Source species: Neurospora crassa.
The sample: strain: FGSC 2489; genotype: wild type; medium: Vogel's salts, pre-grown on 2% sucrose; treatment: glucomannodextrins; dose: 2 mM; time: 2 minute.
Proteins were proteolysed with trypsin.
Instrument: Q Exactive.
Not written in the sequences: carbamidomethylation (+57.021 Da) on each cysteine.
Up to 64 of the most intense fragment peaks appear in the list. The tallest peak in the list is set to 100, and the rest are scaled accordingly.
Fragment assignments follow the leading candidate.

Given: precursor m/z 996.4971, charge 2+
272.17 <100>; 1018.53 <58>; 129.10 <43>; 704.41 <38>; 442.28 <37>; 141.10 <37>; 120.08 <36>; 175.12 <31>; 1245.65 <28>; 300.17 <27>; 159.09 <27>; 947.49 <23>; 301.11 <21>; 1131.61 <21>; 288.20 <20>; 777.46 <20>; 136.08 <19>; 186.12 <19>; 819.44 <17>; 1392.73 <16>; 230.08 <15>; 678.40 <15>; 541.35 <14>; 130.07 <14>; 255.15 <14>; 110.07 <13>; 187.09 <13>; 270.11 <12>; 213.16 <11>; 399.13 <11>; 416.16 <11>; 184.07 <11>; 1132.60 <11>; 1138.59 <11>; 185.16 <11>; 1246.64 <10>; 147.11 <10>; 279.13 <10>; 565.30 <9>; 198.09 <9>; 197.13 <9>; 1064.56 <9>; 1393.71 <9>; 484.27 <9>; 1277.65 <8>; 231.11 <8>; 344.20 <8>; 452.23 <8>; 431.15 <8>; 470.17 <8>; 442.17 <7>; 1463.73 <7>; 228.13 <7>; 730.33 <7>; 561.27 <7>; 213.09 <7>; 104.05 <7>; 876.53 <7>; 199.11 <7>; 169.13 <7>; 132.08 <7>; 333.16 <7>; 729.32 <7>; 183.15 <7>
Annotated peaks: 120.08 imm. F, 136.08 imm. Y, 159.09 imm. W, 175.12 y1, 228.13 internal-NL, 230.08 internal-ND, 255.15 y2-NH3, 272.17 y2, 300.17 b2, 333.16 internal-AFN, 416.16 internal-WND, 442.28 y4, 704.41 y6, 819.44 y7, 947.49 y8, 1018.53 y9, 1131.61 y10, 1245.65 y11, 1392.73 y12
Candidate: LWNDAFNLAQDYVGIPR, secure
PTMs: none | Molecular formula: C92H134N24O26 | Theoretical neutral mass: 1990.9901 Da | Mass error: -5.3 ppm | Matched intensity: 51% | Bond coverage: 11 of 16 | From protein: Malate synthase, glyoxysomal (acu-9, P28345) | Protein's organism: Neurospora crassa | Order not fixed by the main ion series: L1-W2, N3-A5, Y12-V13, G14-I15